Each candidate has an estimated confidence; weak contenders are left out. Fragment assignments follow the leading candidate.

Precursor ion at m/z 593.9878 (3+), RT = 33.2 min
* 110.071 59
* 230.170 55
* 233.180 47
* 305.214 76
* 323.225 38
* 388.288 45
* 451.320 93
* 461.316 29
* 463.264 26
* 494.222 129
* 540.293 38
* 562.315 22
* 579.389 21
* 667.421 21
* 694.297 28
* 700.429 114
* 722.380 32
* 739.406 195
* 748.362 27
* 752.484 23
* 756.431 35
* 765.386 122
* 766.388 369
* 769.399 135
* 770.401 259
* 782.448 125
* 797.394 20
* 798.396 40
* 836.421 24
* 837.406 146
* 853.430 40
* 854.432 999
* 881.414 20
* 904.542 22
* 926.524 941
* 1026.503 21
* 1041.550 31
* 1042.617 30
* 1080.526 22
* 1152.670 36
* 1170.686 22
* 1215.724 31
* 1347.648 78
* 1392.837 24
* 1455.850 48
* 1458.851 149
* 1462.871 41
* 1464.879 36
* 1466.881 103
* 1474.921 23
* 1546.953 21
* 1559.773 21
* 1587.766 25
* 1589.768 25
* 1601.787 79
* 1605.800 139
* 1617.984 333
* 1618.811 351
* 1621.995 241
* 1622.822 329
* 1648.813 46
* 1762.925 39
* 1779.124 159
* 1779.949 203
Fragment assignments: -
First choice: no reliable match
Measured neutral mass: 1778.942 Da

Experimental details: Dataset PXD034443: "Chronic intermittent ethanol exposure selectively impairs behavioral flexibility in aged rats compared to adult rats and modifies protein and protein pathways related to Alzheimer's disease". Sample origin: Rattus norvegicus. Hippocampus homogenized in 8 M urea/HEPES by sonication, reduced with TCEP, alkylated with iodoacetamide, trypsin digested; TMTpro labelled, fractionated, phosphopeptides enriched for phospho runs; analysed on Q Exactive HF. The sample: material: hippocampus; time: aged (70 weeks old at start); tmt mix: ethanol gavage and water gavage rats; fraction: 19. The digest was prepared with trypsin. Mass spectrometer: Q Exactive HF.